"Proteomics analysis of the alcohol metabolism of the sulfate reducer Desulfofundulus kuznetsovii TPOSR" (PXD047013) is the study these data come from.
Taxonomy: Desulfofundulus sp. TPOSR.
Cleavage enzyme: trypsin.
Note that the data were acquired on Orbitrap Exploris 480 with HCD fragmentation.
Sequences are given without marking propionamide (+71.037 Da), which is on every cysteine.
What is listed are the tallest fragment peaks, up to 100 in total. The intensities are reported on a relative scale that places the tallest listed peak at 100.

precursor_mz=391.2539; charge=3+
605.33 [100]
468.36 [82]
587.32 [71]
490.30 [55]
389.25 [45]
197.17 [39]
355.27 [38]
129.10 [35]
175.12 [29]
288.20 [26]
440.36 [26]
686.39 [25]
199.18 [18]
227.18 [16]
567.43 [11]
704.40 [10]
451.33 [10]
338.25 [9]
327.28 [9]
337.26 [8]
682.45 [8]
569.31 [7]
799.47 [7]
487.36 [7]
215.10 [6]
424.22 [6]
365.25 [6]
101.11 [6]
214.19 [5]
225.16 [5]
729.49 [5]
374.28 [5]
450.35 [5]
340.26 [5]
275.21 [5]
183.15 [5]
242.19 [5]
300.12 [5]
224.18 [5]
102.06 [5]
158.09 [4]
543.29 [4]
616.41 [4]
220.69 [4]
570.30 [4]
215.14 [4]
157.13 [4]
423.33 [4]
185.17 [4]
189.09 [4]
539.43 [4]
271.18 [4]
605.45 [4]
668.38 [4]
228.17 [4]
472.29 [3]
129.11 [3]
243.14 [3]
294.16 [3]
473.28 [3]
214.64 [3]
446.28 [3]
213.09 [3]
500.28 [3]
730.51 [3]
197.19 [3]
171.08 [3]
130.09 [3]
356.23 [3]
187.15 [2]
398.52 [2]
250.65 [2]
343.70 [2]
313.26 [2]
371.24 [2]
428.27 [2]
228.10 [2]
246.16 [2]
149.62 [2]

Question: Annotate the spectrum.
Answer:
- 175.12: y1
- 288.20: y2
- 389.25: y3
- 490.30: y4
- 605.33: y5
- 704.40: y6
- 242.19: b2
- 355.27: b3
- 468.36: b4
- 567.43: b5
- 682.45: b6
- 158.09: y1-NH3
- 271.18: y2-NH3
- 371.24: y3-H2O
- 472.29: y4-H2O
- 473.28: y4-NH3
- 587.32: y5-H2O
- 294.16: y5-H2O²⁺
- 686.39: y6-H2O
- 799.47: y7-H2O
- 224.18: b2-H2O
- 225.16: b2-NH3
- 337.26: b3-H2O
- 338.25: b3-NH3
- 450.35: b4-H2O
- 451.33: b4-NH3
- 275.21: b5-H2O²⁺
- 101.11: a1
- 214.19: a2
- 327.28: a3
- 440.36: a4
- 539.43: a5
- 187.15: internal TL-CO
- 199.18: internal II-CO
- 215.10: internal VD
- 215.14: internal TL
- 227.18: internal II
- 340.26: internal III
- 129.11: imm R

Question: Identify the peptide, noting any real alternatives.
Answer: {"KIIIVDTTLR": "confident"}

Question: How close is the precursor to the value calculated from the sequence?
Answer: Calculation gives m/z 391.2518, hence an error of +5.3 ppm.

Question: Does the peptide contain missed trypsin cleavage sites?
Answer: It contains 1, located after K1.

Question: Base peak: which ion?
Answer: m/z 605.33 is assigned as y5, that is, the last 5 residues (DTTLR), charge 1+.

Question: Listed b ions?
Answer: b2, b3, b4, b5 and b6.